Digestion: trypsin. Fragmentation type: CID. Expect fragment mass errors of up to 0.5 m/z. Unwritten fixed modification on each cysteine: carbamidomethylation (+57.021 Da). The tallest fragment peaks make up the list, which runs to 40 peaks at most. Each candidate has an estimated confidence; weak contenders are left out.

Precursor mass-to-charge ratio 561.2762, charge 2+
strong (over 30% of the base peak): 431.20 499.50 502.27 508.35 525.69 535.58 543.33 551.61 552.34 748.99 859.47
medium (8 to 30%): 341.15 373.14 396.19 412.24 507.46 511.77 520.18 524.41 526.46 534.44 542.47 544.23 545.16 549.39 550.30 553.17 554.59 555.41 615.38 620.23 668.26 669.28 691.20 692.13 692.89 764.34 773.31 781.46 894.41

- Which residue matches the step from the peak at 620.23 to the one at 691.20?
  The spacing comes out at 70.97. That corresponds to alanine (A), residue mass 71.04.

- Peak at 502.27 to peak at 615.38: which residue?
  It works out to 113.11, which fits leucine or isoleucine (L/I) (residue mass 113.08).

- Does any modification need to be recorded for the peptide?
  No.

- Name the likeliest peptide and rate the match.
  1) DFDELAANVK [99%]

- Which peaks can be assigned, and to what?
  431.20: y4, 502.27: y5, 552.34: prec-H2O++, 615.38: y6, 620.23: b5, 691.20: b6, 859.47: y8

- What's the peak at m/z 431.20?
  Ion y4 is the peak at m/z 431.20: the last 4 residues (ANVK), charge 1+.

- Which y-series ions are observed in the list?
  y4, y5, y6 and y8.

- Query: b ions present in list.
  b5 and b6.

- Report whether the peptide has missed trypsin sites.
  No missed sites.